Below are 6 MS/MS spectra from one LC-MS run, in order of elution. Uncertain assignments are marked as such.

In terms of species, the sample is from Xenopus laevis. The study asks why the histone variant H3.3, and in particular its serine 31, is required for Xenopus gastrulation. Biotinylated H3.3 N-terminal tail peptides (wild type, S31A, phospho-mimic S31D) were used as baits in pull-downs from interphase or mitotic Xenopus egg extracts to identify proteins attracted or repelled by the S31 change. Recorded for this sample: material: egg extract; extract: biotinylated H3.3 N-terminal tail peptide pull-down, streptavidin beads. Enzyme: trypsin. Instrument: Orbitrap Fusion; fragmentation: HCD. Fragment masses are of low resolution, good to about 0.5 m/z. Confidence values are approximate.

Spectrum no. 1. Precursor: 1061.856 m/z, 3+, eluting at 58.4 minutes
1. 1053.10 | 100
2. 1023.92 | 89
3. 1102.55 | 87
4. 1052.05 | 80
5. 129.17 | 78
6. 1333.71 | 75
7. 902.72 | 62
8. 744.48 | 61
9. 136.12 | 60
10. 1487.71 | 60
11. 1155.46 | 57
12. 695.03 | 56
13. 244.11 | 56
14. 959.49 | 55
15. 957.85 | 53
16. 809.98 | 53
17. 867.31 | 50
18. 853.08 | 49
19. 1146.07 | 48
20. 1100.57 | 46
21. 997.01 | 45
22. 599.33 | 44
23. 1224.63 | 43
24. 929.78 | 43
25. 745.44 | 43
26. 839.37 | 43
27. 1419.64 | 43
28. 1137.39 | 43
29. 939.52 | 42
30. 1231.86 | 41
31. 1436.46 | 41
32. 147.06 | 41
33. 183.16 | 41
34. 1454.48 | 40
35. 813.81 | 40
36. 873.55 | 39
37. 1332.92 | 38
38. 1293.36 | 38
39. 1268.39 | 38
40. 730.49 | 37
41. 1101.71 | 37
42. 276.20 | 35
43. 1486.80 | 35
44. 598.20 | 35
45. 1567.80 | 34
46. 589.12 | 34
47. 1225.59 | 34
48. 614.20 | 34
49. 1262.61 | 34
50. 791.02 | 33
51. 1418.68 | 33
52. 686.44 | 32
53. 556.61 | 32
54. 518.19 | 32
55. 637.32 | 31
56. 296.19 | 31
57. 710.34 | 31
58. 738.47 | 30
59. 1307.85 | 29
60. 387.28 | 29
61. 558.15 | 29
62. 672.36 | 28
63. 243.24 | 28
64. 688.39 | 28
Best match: IPTGNDGSNKGIAYVEFSTEAEANKALEEK via the M+1 peak (0.99)
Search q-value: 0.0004
Measured neutral mass: 3182.546 Da (M+1 peak)
Stretches of unproven order: G4-D6, G7-Y14, E16-F17, S18-E20, A21-E22, A23-K25, L27-E28
Identified fragments: y1-H2O (129.17); imm Y (136.12); y1 (147.06); a2 (183.16); y2 (276.20); y3-H2O (387.28); y4 (518.19); y5 (589.12); b6 (598.20); y16+++ (599.33); b14++ (695.03); b15++ (744.48); y8 (902.72); y29+++ (1023.92); y10 (1102.55); y24++ (1293.36); y12 or b26++ (1332.92); y13 (1419.64); y27++ (1436.46); b28++ (1454.48); y28++ (1486.80); b15 (1487.71)

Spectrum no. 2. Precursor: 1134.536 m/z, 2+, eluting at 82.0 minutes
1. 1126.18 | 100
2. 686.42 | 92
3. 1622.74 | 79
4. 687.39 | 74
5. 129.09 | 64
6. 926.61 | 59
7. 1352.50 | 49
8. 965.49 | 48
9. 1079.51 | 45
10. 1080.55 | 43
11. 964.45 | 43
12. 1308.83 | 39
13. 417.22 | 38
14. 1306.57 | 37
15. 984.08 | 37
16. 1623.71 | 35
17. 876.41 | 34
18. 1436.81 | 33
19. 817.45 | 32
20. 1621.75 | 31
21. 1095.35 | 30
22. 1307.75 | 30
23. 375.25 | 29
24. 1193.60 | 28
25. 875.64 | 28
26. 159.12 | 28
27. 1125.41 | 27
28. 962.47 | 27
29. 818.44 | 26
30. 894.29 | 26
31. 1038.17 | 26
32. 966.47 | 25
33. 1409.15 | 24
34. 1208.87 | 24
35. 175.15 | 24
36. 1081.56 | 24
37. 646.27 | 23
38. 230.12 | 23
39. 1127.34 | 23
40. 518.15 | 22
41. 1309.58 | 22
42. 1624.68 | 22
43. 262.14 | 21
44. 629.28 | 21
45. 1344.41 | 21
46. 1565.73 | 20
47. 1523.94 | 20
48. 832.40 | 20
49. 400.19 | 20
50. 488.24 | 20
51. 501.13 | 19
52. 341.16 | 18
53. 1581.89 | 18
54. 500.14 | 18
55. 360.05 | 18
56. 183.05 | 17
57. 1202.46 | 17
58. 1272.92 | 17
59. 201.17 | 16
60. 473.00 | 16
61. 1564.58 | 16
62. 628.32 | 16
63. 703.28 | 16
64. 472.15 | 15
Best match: WDDTKGEENIDFMPTILSR via the M+1 peak (0.50); WDDTKGEEN[Deamidated]IDFMPTILSR (0.50)
The extra dalton could be deamidation or an isotope peak.
Measured neutral mass: 2267.057 Da (M+1 peak)
Identified fragments under the best match: y1 (175.15); y2 (262.14); y3 (375.25); b3 (417.22); y4 (488.24); b4-H2O (500.14); b4-NH3 (501.13); b4 (518.15); b5-H2O (628.32); b5-NH3 (629.28); b5 (646.27); y6 (686.42); b6 (703.28); y7 (817.45); b7 (832.40); y15++ (875.64); y8 (964.45); y9 (1079.51); y11 (1306.57); y11 13C (1307.75); b13-NH3 (1564.58); y14 (1621.75)

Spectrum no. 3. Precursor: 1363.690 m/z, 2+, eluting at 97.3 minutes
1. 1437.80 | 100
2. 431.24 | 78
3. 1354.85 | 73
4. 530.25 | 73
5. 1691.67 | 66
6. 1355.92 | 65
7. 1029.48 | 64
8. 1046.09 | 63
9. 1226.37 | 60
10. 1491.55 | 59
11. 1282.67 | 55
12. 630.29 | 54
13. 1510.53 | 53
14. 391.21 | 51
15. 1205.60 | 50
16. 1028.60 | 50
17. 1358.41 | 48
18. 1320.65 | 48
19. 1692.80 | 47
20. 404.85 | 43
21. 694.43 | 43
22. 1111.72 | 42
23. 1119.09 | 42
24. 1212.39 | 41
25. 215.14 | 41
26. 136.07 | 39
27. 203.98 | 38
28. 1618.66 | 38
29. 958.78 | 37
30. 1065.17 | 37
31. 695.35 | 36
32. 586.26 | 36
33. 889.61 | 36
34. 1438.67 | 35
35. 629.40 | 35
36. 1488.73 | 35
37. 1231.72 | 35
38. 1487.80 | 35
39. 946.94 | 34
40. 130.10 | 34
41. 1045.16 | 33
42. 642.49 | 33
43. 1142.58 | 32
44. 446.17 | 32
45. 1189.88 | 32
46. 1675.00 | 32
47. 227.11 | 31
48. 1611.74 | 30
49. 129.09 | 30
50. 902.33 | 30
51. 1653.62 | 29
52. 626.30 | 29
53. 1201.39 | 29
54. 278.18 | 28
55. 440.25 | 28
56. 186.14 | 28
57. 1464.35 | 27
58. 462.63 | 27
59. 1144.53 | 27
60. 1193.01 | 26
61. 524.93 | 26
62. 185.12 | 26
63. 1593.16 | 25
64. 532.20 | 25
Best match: IYNVFGVIQGFEQSDHYVVVGAQR via the M+1 peak (0.85); other (0.15)
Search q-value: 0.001
Measured neutral mass: 2725.365 Da (M+1 peak)
Stretches of unproven order: I1-N3, V4-F5, V7-Q9, G10-F11, Q13-D15, H16-V18, G21-R24
Identified fragments: imm Y (136.07); b3 (391.21); y4 (431.24); y5 (530.25); y6 (629.40); b6 (694.43); y9 (1028.60); y19++ (1045.16); y12 (1358.41); y13 (1487.80); y13 13C (1488.73); y15 (1691.67); y15 13C (1692.80)

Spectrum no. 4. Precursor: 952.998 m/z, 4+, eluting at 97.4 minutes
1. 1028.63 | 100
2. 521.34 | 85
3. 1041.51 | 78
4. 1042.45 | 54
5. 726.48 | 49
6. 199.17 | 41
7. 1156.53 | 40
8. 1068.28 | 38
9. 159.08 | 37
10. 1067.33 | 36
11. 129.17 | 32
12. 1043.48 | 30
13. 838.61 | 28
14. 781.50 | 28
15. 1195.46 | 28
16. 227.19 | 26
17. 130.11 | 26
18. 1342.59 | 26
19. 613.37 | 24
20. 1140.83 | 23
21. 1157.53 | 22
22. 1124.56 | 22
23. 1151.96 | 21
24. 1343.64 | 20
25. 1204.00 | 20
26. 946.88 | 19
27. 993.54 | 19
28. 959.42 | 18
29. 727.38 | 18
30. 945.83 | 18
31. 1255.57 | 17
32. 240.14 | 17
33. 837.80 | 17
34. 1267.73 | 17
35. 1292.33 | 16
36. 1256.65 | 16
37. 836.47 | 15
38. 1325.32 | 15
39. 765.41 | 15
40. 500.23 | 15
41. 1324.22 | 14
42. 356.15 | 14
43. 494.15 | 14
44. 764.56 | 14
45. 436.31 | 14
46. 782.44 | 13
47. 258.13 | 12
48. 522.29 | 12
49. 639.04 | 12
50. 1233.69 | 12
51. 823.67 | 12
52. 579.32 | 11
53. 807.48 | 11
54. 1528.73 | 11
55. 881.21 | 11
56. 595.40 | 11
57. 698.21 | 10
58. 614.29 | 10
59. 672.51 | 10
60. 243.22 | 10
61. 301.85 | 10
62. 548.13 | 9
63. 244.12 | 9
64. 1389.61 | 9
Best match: LIEKELPPLKDGEVLLESEFWSVDPYMRPYSK via the M+1 peak (0.99)
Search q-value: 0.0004
Measured neutral mass: 3807.963 Da (M+1 peak)
Stretches of unproven order: K4-E5, P7-K10, G12-E17, S18-E19, P25-R28, P29-K32
Identified fragments: y1-H2O (129.17); imm W (159.08); a2 (199.17); b2 (227.19); b3 (356.15); y4 (494.15); y8++ (521.34); b5-H2O (595.40); b5 (613.37); b5 13C (614.29); b11++ (639.04); b6 (726.48); b6 13C (727.38); y6 or b14++ (781.50); b17++ (959.42); b18-H2O++ (993.54); y26+++ (1028.63); y8 (1041.51); y8 13C (1042.45); b19++ (1067.33); b20++ (1140.83); y9 (1156.53); y9 13C (1157.53); b21++ (1233.69); y10 (1255.57); y10 13C (1256.65); y22++ (1324.22); y11 (1342.59); y11 13C (1343.64); y12 (1528.73)

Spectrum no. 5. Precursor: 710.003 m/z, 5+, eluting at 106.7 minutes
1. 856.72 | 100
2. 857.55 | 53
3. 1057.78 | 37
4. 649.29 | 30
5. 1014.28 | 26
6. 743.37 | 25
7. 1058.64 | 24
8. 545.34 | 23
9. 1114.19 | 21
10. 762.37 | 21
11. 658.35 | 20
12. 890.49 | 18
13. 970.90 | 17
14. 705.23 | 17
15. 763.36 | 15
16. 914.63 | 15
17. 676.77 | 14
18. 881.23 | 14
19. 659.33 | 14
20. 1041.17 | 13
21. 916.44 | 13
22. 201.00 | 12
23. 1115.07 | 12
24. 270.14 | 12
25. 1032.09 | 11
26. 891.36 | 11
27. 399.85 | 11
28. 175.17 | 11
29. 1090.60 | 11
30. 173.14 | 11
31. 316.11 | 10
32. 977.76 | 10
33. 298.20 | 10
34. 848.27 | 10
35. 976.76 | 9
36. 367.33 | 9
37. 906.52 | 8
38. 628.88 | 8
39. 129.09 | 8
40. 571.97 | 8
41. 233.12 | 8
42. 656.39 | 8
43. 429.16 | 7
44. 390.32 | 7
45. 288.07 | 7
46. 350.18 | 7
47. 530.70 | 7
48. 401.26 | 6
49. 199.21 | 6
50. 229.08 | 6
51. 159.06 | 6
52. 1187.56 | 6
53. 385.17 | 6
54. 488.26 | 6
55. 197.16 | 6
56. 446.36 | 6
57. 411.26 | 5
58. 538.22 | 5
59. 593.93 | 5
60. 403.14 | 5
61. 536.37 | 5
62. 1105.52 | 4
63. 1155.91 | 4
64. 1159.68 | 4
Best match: VLHEGLLQLDSILSSLDPLHRPIEAPGGSVLLR via the M+1 peak (0.99)
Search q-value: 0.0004
Measured neutral mass: 3544.979 Da (M+1 peak)
Stretches of unproven order: V1-H3, E4-G5, L9-I12, L16-D17, P18-A25, P26-V30
Identified fragments: y1 (175.17); y3++ (201.00); y2-H2O (270.14); y2 (288.07); b3 (350.18); y8++ (399.85); y3 (401.26); b5 (536.37); b6 (649.29); y21+++ (743.37); b7 (762.37); y24+++ or y16-NH3++ (848.27); y16++ (856.72); b8 (890.49); b8 13C (891.36); y18++ (970.90); y19++ (1014.28); y20++ (1057.78); y21++ (1114.19); b11-H2O (1187.56)

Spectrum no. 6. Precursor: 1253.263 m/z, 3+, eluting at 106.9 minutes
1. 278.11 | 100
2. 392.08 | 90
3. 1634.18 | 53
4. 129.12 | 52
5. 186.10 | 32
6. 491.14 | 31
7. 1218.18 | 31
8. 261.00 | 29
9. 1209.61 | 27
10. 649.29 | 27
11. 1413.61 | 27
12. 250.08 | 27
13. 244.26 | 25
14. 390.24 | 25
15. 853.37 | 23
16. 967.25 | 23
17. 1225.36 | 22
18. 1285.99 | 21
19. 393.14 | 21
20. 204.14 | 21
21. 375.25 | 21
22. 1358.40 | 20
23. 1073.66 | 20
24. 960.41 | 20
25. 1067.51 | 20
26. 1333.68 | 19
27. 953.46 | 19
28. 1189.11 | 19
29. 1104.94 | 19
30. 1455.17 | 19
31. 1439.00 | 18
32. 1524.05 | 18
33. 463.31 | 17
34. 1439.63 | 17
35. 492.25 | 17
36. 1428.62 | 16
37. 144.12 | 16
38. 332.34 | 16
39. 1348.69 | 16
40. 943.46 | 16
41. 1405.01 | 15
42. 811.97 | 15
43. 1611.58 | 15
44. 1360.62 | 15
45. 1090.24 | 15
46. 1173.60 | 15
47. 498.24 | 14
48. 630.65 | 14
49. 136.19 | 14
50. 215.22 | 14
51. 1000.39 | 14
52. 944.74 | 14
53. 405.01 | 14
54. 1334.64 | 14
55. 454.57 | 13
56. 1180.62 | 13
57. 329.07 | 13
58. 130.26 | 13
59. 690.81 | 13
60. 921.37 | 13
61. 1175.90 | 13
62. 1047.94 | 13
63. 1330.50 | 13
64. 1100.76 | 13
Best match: NYNVPYEPDSVVMSEVPAGVEADLIDVGFSDDGKK via the M+2 peak (0.90)
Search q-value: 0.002
Measured neutral mass: 3756.767 Da (M+2 peak)
Stretches of unproven order: N1-Y2, P5-E7, P8-V16, P17-L24, D26-V27, G28-F29, S30-D32, G33-K35
Identified fragments: y1-H2O (129.12); imm Y (136.19); a2 (250.08); b2-NH3 (261.00); b2 (278.11); y3 (332.34); b3 (392.08); b3 13C (393.14); b4 (491.14); y6 (649.29); y8 (853.37); b8-NH3 (960.41); y19++ (967.25); y10 (1067.51); y11 (1180.62); b12-NH3 (1360.62); y28++ (1439.00)